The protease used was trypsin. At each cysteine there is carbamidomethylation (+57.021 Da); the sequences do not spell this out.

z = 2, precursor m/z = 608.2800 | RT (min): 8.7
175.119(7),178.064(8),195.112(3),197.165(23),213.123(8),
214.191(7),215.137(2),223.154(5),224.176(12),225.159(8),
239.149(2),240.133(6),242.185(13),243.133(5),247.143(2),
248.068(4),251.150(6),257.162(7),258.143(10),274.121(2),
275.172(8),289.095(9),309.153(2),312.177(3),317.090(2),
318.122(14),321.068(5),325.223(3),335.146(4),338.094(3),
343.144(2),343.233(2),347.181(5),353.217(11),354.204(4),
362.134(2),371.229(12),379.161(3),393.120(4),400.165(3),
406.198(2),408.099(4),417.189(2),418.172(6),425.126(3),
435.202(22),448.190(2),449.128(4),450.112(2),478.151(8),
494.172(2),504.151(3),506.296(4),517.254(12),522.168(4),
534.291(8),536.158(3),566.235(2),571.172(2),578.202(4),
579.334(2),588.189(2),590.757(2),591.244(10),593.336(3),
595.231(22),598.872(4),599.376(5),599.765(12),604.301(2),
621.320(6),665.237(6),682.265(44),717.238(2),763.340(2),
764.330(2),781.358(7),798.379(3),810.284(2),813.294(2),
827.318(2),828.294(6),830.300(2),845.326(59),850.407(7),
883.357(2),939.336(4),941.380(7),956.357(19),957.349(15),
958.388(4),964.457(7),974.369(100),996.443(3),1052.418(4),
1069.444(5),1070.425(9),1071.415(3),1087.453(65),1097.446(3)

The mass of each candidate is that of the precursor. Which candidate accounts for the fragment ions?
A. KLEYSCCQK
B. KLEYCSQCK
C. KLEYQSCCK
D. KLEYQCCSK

Candidate A: KLEYSCCQK.

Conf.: almost certain, 99%
Assignments: 275.172 y2 | 435.202 y3 | 595.231 y4 | 682.265 y5 | 845.326 y6 | 974.369 y7 | 1087.453 y8 | 242.185 b2 | 371.229 b3 | 534.291 b4 | 621.320 b5 | 781.358 b6 | 941.380 b7 | 1069.444 b8 | 257.162 y2-H2O | 258.143 y2-NH3 | 417.189 y3-H2O | 418.172 y3-NH3 | 578.202 y4-NH3 | 665.237 y5-NH3 | 827.318 y6-H2O | 828.294 y6-NH3 | 956.357 y7-H2O | 957.349 y7-NH3 | 1070.425 y8-NH3 | 224.176 b2-H2O | 225.159 b2-NH3 | 353.217 b3-H2O | 354.204 b3-NH3 | 604.301 b5-NH3 | 763.340 b6-H2O | 764.330 b6-NH3 | 1052.418 b8-NH3 | 214.191 a2 | 343.233 a3 | 506.296 a4 | 599.765 precursor-NH3 2+ | 215.137 internal LE-CO | 243.133 internal LE | 248.068 internal SC | 289.095 internal CQ | 321.068 internal CC | 406.198 internal LEY | 408.099 internal SCC | 449.128 internal CCQ | 536.158 internal SCCQ